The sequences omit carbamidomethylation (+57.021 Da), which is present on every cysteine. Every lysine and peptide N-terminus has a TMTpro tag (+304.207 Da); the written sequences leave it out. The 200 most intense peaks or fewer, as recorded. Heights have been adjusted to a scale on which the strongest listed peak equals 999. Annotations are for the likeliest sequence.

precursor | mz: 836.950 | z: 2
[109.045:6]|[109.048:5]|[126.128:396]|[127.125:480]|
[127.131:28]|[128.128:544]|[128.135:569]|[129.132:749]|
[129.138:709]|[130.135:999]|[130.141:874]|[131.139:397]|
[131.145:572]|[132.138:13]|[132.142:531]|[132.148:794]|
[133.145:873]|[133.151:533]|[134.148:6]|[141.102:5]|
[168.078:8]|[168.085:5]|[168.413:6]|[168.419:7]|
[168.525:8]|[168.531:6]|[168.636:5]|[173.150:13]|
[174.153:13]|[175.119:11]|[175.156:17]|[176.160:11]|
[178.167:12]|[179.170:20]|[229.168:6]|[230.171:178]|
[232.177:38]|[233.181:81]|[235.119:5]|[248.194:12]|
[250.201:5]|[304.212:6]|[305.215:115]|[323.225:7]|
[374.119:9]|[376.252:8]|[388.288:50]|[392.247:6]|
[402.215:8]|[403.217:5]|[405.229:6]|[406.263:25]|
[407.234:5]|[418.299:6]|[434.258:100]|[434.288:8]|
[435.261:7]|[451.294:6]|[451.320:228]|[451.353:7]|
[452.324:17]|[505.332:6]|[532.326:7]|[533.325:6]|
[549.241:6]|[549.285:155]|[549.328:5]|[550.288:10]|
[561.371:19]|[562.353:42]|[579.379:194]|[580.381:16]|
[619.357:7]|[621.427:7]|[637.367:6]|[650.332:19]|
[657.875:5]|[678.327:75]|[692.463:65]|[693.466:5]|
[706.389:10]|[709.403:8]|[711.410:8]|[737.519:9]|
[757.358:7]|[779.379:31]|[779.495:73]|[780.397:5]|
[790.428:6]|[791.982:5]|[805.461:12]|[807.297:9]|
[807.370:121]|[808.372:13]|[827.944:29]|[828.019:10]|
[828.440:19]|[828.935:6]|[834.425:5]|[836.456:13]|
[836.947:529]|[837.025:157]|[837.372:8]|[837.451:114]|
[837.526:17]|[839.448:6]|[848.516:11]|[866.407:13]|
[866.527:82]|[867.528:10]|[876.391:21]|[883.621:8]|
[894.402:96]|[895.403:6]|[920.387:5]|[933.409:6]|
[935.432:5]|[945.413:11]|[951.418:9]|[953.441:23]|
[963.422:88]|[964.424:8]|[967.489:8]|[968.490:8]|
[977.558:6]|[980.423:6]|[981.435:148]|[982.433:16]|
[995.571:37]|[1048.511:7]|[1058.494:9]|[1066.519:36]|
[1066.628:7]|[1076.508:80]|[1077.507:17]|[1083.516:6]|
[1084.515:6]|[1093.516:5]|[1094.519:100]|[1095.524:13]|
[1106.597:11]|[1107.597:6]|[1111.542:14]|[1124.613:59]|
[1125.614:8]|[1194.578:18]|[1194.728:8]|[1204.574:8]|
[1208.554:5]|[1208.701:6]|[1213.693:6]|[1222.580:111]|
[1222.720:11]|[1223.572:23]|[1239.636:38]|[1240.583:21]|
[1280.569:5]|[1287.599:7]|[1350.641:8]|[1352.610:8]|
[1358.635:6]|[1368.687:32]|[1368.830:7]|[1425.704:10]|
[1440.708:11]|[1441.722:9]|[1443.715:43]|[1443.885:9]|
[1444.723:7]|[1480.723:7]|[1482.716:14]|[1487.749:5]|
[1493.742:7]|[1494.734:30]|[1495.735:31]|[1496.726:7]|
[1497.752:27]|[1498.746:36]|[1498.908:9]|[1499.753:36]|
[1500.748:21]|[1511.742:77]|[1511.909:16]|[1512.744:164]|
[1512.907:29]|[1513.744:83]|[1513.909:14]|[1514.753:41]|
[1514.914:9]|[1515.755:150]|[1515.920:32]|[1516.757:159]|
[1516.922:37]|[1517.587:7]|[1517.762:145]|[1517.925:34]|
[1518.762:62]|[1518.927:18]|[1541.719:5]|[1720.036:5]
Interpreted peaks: 451.320 is y1 +K | 579.379 is y2 +Q | 692.463 is y3 +I | 779.495 is y4 +S | 866.527 is y5 +S | 995.571 is y6 +E | 1124.613 is y7 +E | 1239.636 is y8 +D | 434.258 is b1 +E | 549.285 is b2 +D | 678.327 is b3 +E | 807.370 is b4 +E | 894.402 is b5 +S | 981.435 is b6 +S | 1094.519 is b7 +I | 1222.580 is b8 +Q | 561.371 is y2-H2O | 562.353 is y2-NH3 | 848.516 is y5-H2O | 977.558 is y6-H2O | 1106.597 is y7-H2O | 876.391 is b5-H2O | 963.422 is b6-H2O | 1076.508 is b7-H2O | 1204.574 is b8-H2O | 406.263 is a1 | 650.332 is a3 | 779.379 is a4 | 866.407 is a5 | 953.441 is a6 | 1066.519 is a7 | 1194.578 is a8 | 827.944 is parent-H2O++ | 836.947 is parent++ | 374.119 is internal-DEE | 305.215 is cleaved tag | 126.128 is tag reporter | 127.125 is tag reporter | 127.131 is tag reporter | 128.128 is tag reporter | 128.135 is tag reporter | 129.132 is tag reporter | 129.138 is tag reporter | 130.135 is tag reporter | 130.141 is tag reporter | 131.139 is tag reporter | 131.145 is tag reporter | 132.138 is tag reporter | 132.142 is tag reporter | 132.148 is tag reporter | 133.145 is tag reporter | 133.151 is tag reporter | 134.148 is tag reporter | 435.261 is b1 isotope | 452.324 is y1 isotope | 550.288 is b2 isotope | 580.381 is y2 isotope | 693.466 is y3 isotope | 808.372 is b4 isotope | 828.440 is parent-H2O++ isotope | 828.935 is parent-H2O++ 2nd isotope | 837.451 is parent++ isotope | 867.528 is y5 isotope | 895.403 is b5 isotope | 964.424 is b6-H2O isotope | 982.433 is b6 isotope | 1077.507 is b7-H2O isotope | 1095.524 is b7 isotope | 1107.597 is y7-H2O isotope | 1125.614 is y7 isotope
Putative peptide: EDEESSIQK - secure
Monoisotopic mass: 1671.8812 Da
Share of listed intensity explained: 82%
Cleavages seen: 8 of 8
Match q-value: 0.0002
Protein match: Chromodomain-helicase-DNA-binding protein 8 (CHD8, Q9HCK8)
Position in protein: 565-573

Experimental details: Sample details: organism: Homo sapiens; influenza A virus; strain: A549; material: cells; fraction: F13. Digestion was done with trypsin. Fragmented using HCD.